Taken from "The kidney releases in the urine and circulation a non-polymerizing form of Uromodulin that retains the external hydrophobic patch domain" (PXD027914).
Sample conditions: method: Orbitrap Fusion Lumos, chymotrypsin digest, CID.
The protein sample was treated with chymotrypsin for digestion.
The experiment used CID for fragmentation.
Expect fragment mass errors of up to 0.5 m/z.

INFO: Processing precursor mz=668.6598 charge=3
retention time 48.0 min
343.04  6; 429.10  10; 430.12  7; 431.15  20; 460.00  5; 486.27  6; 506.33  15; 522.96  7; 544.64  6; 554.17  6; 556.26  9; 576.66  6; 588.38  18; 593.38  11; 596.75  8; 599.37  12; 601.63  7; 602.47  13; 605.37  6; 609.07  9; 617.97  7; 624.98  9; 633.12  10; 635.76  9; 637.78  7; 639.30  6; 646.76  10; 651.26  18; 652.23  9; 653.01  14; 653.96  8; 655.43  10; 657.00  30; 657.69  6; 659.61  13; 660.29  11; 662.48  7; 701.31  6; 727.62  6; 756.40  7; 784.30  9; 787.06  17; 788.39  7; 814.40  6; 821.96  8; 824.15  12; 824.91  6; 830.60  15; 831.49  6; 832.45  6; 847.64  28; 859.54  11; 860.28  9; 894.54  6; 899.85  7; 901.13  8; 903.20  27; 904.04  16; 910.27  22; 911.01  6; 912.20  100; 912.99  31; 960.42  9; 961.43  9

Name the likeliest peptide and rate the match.
GQTVRITC(+57.02)QGDSLRSYY [high]

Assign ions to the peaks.
522.96,b9++
588.38,y4+
609.07,b11++
624.98,y10++
655.43,b6+
701.31,y5+
756.40,b7+
787.06,b14++
788.39,y6+
830.60,b15++
859.54,y14++
903.20,b16-H2O++ or y7+
910.27,y15++
912.20,b16++
960.42,y8+